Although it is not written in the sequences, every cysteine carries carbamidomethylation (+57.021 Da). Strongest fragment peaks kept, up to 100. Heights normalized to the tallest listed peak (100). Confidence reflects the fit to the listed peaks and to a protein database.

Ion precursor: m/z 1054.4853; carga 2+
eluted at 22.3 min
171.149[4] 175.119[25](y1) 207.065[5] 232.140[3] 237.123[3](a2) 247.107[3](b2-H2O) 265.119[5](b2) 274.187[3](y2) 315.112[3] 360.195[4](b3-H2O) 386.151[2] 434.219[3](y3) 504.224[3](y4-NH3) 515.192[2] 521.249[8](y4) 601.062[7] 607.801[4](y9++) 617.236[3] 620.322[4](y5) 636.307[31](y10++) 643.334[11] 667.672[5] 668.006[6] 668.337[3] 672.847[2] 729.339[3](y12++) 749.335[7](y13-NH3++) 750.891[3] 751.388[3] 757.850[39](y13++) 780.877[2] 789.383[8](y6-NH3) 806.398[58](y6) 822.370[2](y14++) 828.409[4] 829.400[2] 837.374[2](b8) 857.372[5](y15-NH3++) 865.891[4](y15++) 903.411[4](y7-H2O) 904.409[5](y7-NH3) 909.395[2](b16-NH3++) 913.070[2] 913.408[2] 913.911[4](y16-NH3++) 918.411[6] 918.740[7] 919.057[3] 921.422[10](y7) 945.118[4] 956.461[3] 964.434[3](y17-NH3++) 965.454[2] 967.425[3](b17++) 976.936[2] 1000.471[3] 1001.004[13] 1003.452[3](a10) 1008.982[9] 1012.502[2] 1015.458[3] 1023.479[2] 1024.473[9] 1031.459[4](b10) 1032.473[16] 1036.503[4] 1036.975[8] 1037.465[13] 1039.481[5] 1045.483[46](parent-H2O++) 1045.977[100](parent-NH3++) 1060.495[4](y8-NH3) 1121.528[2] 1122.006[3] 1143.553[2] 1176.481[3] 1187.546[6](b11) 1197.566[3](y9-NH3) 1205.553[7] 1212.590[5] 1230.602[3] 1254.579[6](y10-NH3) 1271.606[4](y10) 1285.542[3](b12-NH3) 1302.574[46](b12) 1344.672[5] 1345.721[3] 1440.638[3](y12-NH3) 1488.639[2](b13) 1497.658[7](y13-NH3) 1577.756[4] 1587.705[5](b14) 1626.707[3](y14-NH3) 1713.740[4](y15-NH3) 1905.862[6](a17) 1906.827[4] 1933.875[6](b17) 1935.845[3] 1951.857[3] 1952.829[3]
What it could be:
1. YTISEGGEGHRDWVSCVR | 0.99
Chemical formula: C89H134N28O30S
Calculated mass: 2106.9541 Da
Error: +0.9 ppm
Matched intensity: 68%
Backbone bonds with an ion: 15 of 17
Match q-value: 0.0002
Measured neutral mass: 2106.956 Da
Order taken from the database: Y1-T2, G7-E8

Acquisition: This one is from Arabidopsis thaliana. The sample: strain: Columbia-0; material: germinating seeds; genotype: wild type; extract: total protein, chloroform/methanol precipitation, tryptic digest. Protease: trypsin. Spectra from Q Exactive HF, fragmentation method HCD.